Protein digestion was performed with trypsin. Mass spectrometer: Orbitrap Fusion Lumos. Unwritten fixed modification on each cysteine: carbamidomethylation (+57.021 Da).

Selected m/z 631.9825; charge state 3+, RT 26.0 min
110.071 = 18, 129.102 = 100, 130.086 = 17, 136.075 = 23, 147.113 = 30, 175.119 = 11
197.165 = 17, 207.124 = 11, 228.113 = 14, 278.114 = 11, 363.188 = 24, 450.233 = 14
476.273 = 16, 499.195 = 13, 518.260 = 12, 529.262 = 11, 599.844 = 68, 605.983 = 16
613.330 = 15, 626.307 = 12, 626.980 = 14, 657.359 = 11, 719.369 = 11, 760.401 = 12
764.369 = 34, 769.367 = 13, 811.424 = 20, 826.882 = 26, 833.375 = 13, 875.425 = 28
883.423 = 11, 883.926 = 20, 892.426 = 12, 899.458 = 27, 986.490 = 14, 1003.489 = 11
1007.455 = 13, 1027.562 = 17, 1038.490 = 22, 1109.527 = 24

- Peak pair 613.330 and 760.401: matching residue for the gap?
  A difference of 147.071 is observed; it matches phenylalanine (F), residue mass 147.068.

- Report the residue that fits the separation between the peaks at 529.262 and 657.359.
  A residue mass of 128.095, that of lysine (K), matches the observed gap of 128.097.

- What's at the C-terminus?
  Lysine, i.e. K.

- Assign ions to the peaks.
  147.113 y1 +K
363.188 y3 +SE
476.273 y4 +L
613.330 y5 +H
760.401 y6 +F
875.425 y7 +D
1038.490 y8 +Y
1109.527 y9 +A
769.367 y13^2
826.882 y14^2 +D
883.423 y15^2 +I
529.262 b5
657.359 b6 +K
129.102 y1-H2O
130.086 y1-NH3
626.307 precursor-NH3^3
110.071 immonium H
136.075 immonium Y
883.926 y15^2 13C

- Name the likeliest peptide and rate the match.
  #1 KIDGDKQAYDFHLSEK (prob. 0.99)

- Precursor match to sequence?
  -0.6 ppm, based on a calculated m/z of 631.9829.

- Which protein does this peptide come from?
  Right handed beta helix domain-containing protein (PIOMA14_I_1603, A0A0S3UKV2), residues 440 to 455; number of other genes with the same peptide: 13.

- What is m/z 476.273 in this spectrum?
  Peak at m/z 476.273, assigned y4: the last 4 residues (LSEK), charge 1+.